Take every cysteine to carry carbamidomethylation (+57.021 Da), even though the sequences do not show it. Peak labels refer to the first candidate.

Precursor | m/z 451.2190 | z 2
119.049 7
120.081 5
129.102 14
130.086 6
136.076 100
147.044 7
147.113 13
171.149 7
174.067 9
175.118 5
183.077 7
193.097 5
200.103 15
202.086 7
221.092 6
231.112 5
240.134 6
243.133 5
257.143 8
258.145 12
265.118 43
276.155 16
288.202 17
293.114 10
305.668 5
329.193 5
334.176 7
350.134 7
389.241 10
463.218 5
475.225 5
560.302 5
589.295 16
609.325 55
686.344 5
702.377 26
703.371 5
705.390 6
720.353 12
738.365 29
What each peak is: 147.113 y1 +K, 276.155 y2 +E, 389.241 y3 +L, 609.325 y5 +GY, 738.365 y6 +E, 293.114 b2 +YE, 350.134 b3 +G, 129.102 y1-H2O, 130.086 y1-NH3, 258.145 y2-H2O, 720.353 y6-H2O, 265.118 a2, 193.097 int(GY-CO), 221.092 int(GY), 243.133 int(LE), 334.176 int(GYL), 463.218 int(EGYL), 136.076 immonium Y
First choice: YEGYLEK
Confidence in the match: confident
Mods: none | Chemical formula: C42H60N8O14 | Monoisotopic mass: 900.4229 Da | Share of listed intensity explained: 66% | Bond coverage: 6 of 6 | Measured neutral mass: 900.423 Da | Residues the ladder does not order: none

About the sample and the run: Sample origin: Homo sapiens. The fragmentation method was HCD.